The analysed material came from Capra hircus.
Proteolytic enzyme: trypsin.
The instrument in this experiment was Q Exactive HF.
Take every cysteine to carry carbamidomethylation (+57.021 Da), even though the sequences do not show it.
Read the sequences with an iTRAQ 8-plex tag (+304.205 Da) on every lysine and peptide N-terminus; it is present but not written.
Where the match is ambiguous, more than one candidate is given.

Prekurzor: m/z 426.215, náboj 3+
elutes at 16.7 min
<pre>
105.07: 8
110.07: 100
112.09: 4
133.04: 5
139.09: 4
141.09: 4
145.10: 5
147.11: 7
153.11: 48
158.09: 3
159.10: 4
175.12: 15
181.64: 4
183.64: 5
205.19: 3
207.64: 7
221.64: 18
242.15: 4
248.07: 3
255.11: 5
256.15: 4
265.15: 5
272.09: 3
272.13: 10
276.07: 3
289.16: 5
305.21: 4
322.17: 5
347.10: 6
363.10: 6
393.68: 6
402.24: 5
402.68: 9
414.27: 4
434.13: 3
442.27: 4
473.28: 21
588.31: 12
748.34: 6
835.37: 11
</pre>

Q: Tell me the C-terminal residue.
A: Arginine, written R.

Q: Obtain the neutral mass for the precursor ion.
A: 1275.623 Da, which is the difference m/z − 1.00728 multiplied by 3.

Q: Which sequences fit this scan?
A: {"HSCDALNR": "99%"}

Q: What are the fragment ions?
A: imm(H) (110.07) | y4 (473.28) | b1(2+) (221.64) | y1 (175.12) | y5 (588.31) | y7 (835.37) | y2-NH3 (272.13) | b4(2+) (402.68) | y6 (748.34) | internal SCD (363.10) | internal CDA (347.10) | b4-H2O(2+) (393.68) | b2(2+) (265.15) | y3 (402.24) | y2 (289.16) | imm(C(cam)) (133.04) | b1 (442.27) | whole tag (305.21) | b2-H2O(2+) (256.15) | imm(R-NH3) (112.09) | a1 (414.27) | y1-NH3 (158.09) | internal CD (276.07) | internal SC (248.07) | internal SCDA (434.13)

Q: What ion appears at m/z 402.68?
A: m/z 402.68 is b4(2+): the first 4 residues (HSCD), charge 2+.

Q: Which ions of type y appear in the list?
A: y1, y2, y3, y4, y5, y6 and y7.